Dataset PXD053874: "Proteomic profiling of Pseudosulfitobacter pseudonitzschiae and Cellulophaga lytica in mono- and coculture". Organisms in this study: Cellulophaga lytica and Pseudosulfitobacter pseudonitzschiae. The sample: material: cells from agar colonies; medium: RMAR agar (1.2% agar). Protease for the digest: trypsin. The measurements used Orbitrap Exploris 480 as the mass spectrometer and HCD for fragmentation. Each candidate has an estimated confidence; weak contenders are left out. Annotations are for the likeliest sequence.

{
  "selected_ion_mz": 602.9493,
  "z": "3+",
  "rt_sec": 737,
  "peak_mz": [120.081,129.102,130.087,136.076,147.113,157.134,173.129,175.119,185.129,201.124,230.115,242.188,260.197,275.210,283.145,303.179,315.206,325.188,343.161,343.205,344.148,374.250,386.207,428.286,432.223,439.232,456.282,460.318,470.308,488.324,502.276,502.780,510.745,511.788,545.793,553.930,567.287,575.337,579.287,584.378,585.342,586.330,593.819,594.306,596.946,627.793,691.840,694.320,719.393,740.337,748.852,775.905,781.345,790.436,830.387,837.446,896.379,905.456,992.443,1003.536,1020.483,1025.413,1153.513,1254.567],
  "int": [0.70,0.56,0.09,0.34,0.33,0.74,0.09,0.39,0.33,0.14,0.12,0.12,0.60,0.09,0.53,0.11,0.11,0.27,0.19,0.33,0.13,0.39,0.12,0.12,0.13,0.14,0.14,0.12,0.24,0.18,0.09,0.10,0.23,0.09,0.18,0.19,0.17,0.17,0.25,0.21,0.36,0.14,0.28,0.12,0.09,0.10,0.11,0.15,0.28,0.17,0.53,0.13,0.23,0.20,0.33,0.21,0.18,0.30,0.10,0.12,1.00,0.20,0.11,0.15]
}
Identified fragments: 175.12: y1; 303.18: y2; 432.22: y3; 579.29: y4; 694.32: y5; 781.35: y6; 896.38: y7; 1025.41: y8; 1153.51: y9; 1254.57: y10; 627.79: y10(2+); 691.84: y11(2+); 748.85: y12(2+); 830.39: y13(2+); 553.93: y13(3+); 740.34: y12-NH3(2+); 283.15: a2; 596.95: precursor-H2O(3+); 120.08: immonium F; 136.08: immonium Y
First choice: FYNKTKEDSDFEQR
Conf.: 0.99
Runners-up: none close
PTMs: none
Calculated mass: 1805.8220 Da
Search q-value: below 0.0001
Source protein: Lipoprotein (Celly_0766, F0RCC1)
Organism: Cellulophaga lytica
Neutral mass: 1805.826 Da
Likely also present: ALDDASEDLKK, charge 2, m/z 602.81; its peaks: 147.11: y1; 185.13: b2; 275.21: y2; 719.39: y6; 790.44: y7; 905.46: y8; 1020.48: y9